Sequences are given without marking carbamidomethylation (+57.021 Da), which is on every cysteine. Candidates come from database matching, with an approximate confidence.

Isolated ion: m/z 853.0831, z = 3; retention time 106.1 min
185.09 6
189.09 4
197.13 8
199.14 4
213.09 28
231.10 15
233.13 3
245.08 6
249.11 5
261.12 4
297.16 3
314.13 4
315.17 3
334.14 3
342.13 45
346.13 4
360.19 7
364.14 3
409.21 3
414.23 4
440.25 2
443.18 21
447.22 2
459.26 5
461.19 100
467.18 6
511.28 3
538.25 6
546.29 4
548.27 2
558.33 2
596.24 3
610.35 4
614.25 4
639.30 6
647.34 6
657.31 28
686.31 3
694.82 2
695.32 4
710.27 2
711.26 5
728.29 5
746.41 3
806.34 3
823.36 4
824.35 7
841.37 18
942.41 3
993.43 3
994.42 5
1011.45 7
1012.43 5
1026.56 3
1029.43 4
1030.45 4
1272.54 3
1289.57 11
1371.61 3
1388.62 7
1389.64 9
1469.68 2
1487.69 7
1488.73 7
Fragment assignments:
b2	189.09
internal VP	197.13
internal VV	199.14
internal PD	213.09
y2-H2O	231.10
internal PY-CO	233.13
internal DE	245.08
y2	249.11
internal PY	261.12
internal VASG	315.17
b3-H2O	334.14
internal PDE	342.13
y3-H2O	346.13
internal PYV	360.19
y3	364.14
internal PVPD	409.21
y4-H2O	443.18
internal SPYV	447.22
y4	461.19
b4	467.18
internal PVPDE	538.25
internal PYVVV	558.33
b5-H2O	596.24
b5	614.25
y6-H2O	639.30
y6	657.31
b6-H2O	710.27
b6-NH3	711.26
b6	728.29
b7-H2O	823.36
b7-NH3	824.35
b7	841.37
b8	942.41
b9-H2O	1011.45
b9-NH3	1012.43
b9	1029.43
b11-NH3	1272.54
b11	1289.57
b12-NH3	1371.61
b12	1388.62
b12 iso1	1389.64
b13-H2O	1469.68
b13	1487.69
Sequence: STYDFNITSPYVVVASGVPVPDET
Certainty: secure
Calculated mass: 2556.2272 Da
Error: +0.1 ppm
Backbone bonds with an ion: 14 of 23
From protein: Leukotriene A(4) hydrolase (SMACR_06601, A0A8S9A0U2)
Protein positions: 212-235
Organism: Sordaria macrospora
Measured neutral mass: 2556.227 Da
Specificity: one end was not made by the enzyme
Order not fixed by the main ion series: S1-T2, Y3-D4, P10-Y11, V14-V18, P19-V20, E23-T24

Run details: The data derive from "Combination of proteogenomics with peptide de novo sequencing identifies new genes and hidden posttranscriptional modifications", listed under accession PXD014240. The sample under study is from Sordaria macrospora. Digestion was done with trypsin.